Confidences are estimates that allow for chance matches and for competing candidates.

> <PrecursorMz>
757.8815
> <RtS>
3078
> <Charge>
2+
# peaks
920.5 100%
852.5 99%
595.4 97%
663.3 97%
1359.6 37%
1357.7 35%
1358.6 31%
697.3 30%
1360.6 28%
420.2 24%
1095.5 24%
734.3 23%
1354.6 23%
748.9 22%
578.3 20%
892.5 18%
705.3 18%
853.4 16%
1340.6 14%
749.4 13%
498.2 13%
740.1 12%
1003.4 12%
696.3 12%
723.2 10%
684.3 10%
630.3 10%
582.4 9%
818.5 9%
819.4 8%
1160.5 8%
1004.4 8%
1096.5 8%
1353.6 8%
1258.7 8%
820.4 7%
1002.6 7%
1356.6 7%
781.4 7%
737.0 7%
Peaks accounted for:
y4 498.2
y5 595.4
y6 781.4
y7 852.5
y9 1095.5
b1 420.2
b3 663.3
b4 734.3
b5 920.5
b9 1340.6
y5-NH3 578.3
a5 892.5
prec-H2O++ 748.9
y7 13C 853.4
Top hit: [TMTpro]-DQDAWPPPER - 0.99
Mods: a TMTpro tag on the N-terminus | Chemical formula: C61[13C]7H100N16[15N]2O21 | Calculated monoisotopic mass: 1513.7486 Da | Mass error: -0.1 ppm | Intensity explained: 60% | Backbone bonds with an ion: 6 of 9 | Protein's organism: Streptomyces formicae | Measured neutral mass: 1513.748 Da

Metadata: The specimen is from Streptomyces formicae. Sample conditions: material: whole-cell biomass; medium: SFM agar; time: 5 days growth. The proteins were cleaved with trypsin. Spectra were acquired by CID fragmentation; the instrument was Orbitrap Eclipse. Low-resolution MS/MS; allow 0.5 m/z on fragment masses.